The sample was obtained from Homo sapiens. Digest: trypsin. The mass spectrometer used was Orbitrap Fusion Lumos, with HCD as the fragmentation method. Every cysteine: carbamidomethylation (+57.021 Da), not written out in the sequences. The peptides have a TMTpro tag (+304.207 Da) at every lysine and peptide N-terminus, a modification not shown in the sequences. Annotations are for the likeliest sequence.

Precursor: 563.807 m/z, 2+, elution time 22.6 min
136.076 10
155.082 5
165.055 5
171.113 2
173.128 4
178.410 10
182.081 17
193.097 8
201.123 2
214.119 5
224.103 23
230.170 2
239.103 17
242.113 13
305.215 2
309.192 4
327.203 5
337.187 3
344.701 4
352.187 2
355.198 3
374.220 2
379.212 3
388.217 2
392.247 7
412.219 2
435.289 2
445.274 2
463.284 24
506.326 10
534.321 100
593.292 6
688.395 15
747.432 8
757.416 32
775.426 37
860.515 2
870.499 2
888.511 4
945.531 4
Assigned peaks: imm Y = 136.08 | int(PG) = 155.08 | int(LG) = 171.11 | int(SL-CO) = 173.13 | y1 = 182.08 | int(SL) = 201.12 | int(PGS-H2O) = 224.10 | y2 = 239.10 | int(PGS) = 242.11 | cleaved tag = 305.22 | y3 = 352.19 | int(PGSL) = 355.20 | b1 = 392.25 | int(PGSLG) = 412.22 | a2 = 435.29 | b2-H2O = 445.27 | b2 = 463.28 | a3 = 506.33 | b3 = 534.32 | y6 = 593.29 | b5 = 688.40 | a6 = 747.43 | b6-H2O = 757.42 | b6 = 775.43 | a7 = 860.52 | b7-H2O = 870.50 | b7 = 888.51 | b8 = 945.53
Leading candidate: SAAPGSLGY 99%
Modifications: only the fixed ones
Elemental formula: C44[13C]7H80N10[15N]2O16
Bonds covered: 7 of 8
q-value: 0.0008
Protein: Heat shock protein 75 kDa, mitochondrial (TRAP1, Q12931)
Location: 221-229
Taxon: Homo sapiens
Observed mass: 1125.599 Da
Termini: one end was not made by the enzyme